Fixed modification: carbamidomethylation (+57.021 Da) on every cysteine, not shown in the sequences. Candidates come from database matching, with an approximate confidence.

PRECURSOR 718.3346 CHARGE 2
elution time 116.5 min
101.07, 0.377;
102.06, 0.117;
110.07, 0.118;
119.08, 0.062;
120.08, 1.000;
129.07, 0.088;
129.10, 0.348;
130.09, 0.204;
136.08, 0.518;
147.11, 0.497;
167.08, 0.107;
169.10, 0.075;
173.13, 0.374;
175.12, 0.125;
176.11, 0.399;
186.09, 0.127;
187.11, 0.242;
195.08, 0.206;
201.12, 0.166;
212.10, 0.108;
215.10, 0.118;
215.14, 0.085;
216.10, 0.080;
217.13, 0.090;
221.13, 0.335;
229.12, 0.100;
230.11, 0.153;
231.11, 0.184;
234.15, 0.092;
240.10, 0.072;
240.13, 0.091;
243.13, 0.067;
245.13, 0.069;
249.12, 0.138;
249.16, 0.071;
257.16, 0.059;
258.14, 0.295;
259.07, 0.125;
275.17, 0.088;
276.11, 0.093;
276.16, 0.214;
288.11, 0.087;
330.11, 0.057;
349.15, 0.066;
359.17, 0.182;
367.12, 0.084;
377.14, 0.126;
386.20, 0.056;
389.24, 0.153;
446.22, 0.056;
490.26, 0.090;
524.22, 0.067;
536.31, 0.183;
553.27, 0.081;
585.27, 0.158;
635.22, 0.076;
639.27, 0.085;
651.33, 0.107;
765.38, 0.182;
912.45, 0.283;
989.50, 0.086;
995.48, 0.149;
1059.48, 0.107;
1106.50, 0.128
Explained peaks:
ion	m/z
y1 +K	147.11
y2 +E	276.16
y3 +L	389.24
y4 +F	536.31
y5 +D	651.33
y6 +N	765.38
y7 +F	912.45
y8 +M(ox)	1059.48
b2 +FT	249.12
b4 +QM(ox)	524.22
y1-H2O	129.10
y1-NH3	130.09
y2-H2O	258.14
y8-CH4SO	995.48
y9-H2O++	585.27
b2-H2O	231.11
b3-H2O	359.17
a2	221.13
int. TQ-H2O	212.10
int. LE-CO	215.14
int. TQ	230.11
int. LE	243.13
imm Q	101.07
imm E	102.06
imm F	120.08
Candidate peptides:
1. FTQM(ox)FNDFLEK [0.99]
Mods: oxidation on M4; Monoisotopic mass: 1434.6490 Da; Mass error: +4.0 ppm; Share of listed intensity explained: 54%; Cleavages seen: 9 of 10; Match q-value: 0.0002; Protein: Puromycin-sensitive aminopeptidase (pam-1, Q4TT88); Species: Caenorhabditis elegans; Order taken from the database: F1-T2

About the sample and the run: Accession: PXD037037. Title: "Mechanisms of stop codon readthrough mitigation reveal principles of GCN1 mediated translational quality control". The study covers Caenorhabditis elegans and Homo sapiens. Proteins were digested with trypsin. The measurements used Q Exactive HF as the mass spectrometer and HCD for fragmentation.